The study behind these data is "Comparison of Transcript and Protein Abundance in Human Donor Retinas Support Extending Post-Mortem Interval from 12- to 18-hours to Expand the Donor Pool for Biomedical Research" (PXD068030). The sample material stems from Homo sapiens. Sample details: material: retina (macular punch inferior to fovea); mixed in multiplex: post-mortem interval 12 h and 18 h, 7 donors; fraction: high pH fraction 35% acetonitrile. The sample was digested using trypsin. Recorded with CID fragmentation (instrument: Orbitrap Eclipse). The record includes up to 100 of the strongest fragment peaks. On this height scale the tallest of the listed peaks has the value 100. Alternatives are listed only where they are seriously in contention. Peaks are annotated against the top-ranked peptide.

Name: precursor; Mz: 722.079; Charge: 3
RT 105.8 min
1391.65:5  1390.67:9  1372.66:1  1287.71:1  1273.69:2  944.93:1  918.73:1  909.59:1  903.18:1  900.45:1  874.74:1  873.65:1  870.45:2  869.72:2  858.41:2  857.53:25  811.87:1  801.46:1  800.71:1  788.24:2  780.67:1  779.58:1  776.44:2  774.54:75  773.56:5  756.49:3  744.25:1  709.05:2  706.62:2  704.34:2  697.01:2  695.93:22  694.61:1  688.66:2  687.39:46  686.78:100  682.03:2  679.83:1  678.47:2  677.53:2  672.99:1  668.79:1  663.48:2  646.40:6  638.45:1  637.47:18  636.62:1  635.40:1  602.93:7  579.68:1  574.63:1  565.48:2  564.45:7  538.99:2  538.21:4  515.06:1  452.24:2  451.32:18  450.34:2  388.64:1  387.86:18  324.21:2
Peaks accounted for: {"451.32": "y1 +K[TMTpro]", "774.54": "y4 +PLL", "452.24": "b1 +[TMTpro]-M[Oxidation]", "1390.67": "b9", "1372.66": "b9-H2O", "1391.65": "b9 iso1"}
First choice: [TMTpro]-M[Oxidation]FESFIESVPLLK[TMTpro]
Match probability: 0.90
PTMs: a TMTpro tag on the N-terminus, oxidation on M1 and a TMTpro tag on K13; Molecular formula: C89[13C]14H164N16[15N]4O27S; Monoisotopic mass: 2163.2147 Da; Intensity explained: 25%; Protein: cAMP-dependent protein kinase type II-alpha regulatory subunit (PRKAR2A, P13861); Protein positions: 251-263; Organism: Homo sapiens